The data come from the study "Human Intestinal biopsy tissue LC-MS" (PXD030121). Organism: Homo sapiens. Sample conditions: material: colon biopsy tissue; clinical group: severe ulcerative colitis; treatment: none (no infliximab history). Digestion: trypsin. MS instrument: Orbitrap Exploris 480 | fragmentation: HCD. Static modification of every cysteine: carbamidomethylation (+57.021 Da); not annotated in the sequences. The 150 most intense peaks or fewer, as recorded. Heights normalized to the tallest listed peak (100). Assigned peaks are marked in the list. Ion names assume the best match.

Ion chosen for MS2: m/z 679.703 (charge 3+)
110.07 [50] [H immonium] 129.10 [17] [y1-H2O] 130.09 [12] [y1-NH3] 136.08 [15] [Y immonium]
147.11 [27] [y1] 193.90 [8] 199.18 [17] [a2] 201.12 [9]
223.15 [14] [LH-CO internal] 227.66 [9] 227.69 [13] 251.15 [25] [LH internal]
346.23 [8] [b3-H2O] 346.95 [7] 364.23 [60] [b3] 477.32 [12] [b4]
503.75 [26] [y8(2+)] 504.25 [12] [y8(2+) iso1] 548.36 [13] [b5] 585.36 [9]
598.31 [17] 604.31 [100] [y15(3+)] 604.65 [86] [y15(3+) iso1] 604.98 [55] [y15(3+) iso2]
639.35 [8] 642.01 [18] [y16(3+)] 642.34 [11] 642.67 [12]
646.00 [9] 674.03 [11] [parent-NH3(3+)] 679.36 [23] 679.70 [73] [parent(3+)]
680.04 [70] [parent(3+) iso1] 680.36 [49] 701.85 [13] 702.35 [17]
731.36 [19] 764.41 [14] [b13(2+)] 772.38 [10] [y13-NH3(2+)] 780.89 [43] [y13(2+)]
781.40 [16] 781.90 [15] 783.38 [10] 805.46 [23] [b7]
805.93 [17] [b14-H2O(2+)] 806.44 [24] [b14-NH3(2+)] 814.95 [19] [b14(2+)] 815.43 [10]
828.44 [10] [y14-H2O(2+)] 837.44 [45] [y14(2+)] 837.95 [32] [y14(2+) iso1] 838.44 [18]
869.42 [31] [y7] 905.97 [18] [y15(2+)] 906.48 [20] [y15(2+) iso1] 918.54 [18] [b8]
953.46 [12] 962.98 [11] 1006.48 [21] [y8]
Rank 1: LLHIAQELLHTEETYVK
How sure: almost certain, 99%
Chemical formula: C93H149N23O28
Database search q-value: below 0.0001
From protein: FYVE, RhoGEF and PH domain-containing protein 3 (FGD3, Q5JSP0)
Location: 158-174
Measured neutral mass: 2036.087 Da